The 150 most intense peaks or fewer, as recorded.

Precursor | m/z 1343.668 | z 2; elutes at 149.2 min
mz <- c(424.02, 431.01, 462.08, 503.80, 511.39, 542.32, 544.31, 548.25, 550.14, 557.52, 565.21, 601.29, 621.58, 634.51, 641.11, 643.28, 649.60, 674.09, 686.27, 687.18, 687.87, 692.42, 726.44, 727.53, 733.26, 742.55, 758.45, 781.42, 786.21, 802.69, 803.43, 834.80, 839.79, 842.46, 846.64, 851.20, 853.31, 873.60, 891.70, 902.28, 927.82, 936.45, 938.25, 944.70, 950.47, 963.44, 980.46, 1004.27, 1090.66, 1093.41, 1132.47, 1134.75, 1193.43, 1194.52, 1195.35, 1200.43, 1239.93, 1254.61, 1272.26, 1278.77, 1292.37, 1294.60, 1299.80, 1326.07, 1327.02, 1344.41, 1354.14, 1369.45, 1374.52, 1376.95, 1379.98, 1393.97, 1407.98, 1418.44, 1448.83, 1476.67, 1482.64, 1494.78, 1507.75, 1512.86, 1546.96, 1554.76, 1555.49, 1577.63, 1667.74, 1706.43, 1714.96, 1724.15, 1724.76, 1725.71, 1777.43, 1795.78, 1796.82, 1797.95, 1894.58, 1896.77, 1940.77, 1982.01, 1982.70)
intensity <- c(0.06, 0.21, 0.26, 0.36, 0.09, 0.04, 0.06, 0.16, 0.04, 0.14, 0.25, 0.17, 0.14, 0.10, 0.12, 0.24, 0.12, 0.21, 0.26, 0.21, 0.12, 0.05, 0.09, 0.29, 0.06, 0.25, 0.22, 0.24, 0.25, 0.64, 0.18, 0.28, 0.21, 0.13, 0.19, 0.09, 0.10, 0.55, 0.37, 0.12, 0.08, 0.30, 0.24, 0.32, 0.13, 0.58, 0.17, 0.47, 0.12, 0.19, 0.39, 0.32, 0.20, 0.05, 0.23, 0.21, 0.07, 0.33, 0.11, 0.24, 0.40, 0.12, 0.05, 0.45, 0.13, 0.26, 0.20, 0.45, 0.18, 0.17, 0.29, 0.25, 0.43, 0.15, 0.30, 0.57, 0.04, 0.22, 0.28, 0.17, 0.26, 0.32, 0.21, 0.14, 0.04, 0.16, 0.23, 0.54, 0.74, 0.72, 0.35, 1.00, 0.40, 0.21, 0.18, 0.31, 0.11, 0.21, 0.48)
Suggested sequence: SALQYAASVAGLM[Oxidation]ITTEC[Carbamidomethyl]MVTDLPK
Confidence in the match: secure, 99%
Elemental formula: C115H192N28O39S3
Matched intensity: 24%
Bonds covered: 11 of 24
Organism: Escherichia coli
Stretches of unproven order: S1-A6, S8-V9, T16-E17, M19-K25
Peak assignments:
  634.51 b6
  803.43 y7
  891.70 b9
  963.44 y8
  1132.47 b12
  1193.43 y10
  1194.52 y10 iso1
  1294.60 y11
  1407.98 y12
  1554.76 y13
  1667.74 y14
  1724.76 y15
  1725.71 y15 iso1
  1795.78 y16
  1796.82 y16 iso1
  1982.01 y18

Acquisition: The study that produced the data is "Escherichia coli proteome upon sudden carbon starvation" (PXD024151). Sample from Escherichia coli. The sample: material: cells. Proteolysis was carried out with trypsin. Mass spectrometer: LTQ Orbitrap Elite. Fragmentation method: CID. MS2 resolution: low (0.5 m/z tolerance).